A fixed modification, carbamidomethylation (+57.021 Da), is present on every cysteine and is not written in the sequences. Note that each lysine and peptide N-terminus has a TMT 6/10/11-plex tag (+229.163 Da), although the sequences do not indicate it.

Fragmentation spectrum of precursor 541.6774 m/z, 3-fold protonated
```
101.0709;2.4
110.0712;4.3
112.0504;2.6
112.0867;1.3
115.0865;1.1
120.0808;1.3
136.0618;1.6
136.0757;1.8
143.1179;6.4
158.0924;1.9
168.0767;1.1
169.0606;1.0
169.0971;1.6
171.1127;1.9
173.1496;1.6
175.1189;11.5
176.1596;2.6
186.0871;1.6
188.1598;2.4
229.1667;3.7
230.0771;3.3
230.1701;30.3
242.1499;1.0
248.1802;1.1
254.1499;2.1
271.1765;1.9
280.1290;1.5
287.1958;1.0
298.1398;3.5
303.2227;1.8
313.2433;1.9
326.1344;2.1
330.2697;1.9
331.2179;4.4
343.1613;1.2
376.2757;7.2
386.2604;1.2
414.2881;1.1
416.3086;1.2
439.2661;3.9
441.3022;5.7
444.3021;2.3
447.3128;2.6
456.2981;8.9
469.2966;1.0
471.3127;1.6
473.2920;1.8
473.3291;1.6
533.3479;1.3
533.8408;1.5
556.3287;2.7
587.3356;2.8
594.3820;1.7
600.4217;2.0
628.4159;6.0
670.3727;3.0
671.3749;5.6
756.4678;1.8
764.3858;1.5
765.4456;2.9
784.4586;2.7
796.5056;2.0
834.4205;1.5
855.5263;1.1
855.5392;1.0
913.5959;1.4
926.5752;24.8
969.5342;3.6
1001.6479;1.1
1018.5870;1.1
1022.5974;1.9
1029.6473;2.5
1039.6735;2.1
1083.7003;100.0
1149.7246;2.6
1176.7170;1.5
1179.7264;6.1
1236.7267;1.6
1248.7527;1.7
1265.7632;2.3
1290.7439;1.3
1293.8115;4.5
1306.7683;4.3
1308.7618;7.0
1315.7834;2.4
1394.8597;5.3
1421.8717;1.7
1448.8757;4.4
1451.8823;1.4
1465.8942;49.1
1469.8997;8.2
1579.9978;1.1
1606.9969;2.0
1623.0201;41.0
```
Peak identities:
120.0808 → immonium F
230.1701 → tag ion
303.2227 → a1
331.2179 → b1
376.2757 → y1
416.3086 → a2
444.3021 → b2
447.3128 → y2
473.3291 → a3
594.3820 → y3
765.4456 → y5
1001.6479 → a6
1029.6473 → b6
1176.7170 → b7
1179.7264 → y7
1623.0201 → precursor
Top hit: TIGKGNFAK
How sure: high, 90%
Molecular formula: C66[13C]12H130N15[15N]3O18 | Explained intensity: 23% | Backbone bonds with an ion: 6 of 8 | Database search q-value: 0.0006

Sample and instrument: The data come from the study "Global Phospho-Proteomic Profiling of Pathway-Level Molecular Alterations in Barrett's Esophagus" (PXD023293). The biological source of the sample is Homo sapiens. Recorded for this sample: material: esophageal biopsy; multiplexed: Barrett's esophagus, paired adjacent normal and non-Barrett's control biopsies. Protease used: trypsin. The measurements were made on Q Exactive HF-X. Note that fragments of known charge are reported as if singly charged.